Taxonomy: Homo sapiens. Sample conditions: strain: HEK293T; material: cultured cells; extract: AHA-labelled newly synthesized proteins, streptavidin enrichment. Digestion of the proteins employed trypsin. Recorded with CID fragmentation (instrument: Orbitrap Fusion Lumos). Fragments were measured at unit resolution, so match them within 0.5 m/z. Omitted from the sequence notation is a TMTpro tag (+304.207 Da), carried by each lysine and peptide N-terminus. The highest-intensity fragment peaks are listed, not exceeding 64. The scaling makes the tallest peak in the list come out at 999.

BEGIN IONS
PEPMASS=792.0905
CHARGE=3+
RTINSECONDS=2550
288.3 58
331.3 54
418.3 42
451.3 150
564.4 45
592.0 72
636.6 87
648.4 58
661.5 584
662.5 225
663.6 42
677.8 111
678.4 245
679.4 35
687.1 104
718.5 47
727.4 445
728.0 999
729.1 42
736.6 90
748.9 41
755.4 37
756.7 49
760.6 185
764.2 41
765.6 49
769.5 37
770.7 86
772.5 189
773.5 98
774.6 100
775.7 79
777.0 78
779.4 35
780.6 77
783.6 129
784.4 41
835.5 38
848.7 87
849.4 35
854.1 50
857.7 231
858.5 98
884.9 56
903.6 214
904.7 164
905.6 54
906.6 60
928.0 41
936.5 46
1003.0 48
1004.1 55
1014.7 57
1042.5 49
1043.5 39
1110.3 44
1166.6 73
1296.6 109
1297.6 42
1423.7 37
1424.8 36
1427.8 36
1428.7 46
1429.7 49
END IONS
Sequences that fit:
  SEGGEDYTGATVIEPLK (99%)
Calculated monoisotopic mass: 2373.2561 Da | Precursor mass error: -2.7 ppm | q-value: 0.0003 | Protein match: DNA polymerase delta catalytic subunit (POLD1, P28340) | Protein's organism: Homo sapiens | Precursor neutral mass: 2373.250 Da
Annotation:
331.3 y3 2+
451.3 y1
564.4 y2
592.0 b9-H2O 2+
636.6 b10 2+
661.5 y3
662.5 y3 M+1
677.8 b11-H2O 2+
687.1 b11 2+
727.4 b12-H2O 2+
736.6 b12 2+
764.2 b5
772.5 y4-H2O
773.5 y4-H2O M+1
848.7 b14-H2O 2+
857.7 b14 2+
903.6 y5
1042.5 b7
1043.5 b7 M+1